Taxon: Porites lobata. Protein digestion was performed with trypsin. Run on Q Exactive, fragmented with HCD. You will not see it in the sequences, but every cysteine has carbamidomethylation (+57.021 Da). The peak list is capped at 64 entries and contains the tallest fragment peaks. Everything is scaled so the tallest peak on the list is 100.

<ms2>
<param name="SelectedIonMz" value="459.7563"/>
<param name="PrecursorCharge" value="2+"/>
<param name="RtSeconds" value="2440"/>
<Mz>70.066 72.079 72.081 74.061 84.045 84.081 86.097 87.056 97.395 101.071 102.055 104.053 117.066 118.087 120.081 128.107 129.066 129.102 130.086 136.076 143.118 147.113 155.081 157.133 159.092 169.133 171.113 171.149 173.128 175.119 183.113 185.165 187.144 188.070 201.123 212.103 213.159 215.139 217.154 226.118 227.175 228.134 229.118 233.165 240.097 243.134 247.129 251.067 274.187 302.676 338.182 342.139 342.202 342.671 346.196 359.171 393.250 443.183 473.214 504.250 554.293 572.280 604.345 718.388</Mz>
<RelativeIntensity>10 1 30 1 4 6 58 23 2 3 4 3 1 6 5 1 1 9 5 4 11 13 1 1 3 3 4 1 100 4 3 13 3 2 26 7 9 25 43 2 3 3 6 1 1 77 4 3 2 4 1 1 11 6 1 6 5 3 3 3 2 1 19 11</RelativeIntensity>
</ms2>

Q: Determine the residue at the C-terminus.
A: Lysine, i.e. K.

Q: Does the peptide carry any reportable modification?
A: No, none.

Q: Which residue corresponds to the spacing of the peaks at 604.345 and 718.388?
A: Gap: 114.043 | Match: asparagine (N) | Residue mass: 114.043

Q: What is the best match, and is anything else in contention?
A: SLNPNFVK (0.90)

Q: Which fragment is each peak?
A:
70.066 → imm P
72.081 → imm V
84.081 → imm K-NH3
86.097 → imm L/I
87.056 → imm N
120.081 → imm F
129.102 → y(1)-H2O
130.086 → y(1)-NH3
147.113 → y(1)
173.128 → a(2)
183.113 → b(2)-H2O
201.123 → b(2)
212.103 → internal NP
228.134 → internal LN
302.676 → y(5)++
359.171 → internal PNF
393.250 → y(3)
473.214 → internal NPNF
604.345 → y(5)
718.388 → y(6)

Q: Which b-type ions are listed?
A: b2.

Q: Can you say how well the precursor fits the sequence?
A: Error +1.1 ppm vs. calculated m/z 459.7558.